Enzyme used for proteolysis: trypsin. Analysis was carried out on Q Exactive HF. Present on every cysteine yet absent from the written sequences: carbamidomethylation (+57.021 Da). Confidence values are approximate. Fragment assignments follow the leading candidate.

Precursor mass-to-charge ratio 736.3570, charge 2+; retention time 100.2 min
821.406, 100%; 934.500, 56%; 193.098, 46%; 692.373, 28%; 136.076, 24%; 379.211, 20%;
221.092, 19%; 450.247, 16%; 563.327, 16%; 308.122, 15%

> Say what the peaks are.
- 136.08: immonium Y
- 193.10: a2+
- 221.09: b2+
- 308.12: b3+
- 379.21: y3+
- 450.25: y4+
- 563.33: y5+
- 692.37: y6+
- 821.41: y7+
- 934.50: y8+

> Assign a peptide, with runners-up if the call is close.
GYSTEIEELAFGR - 99%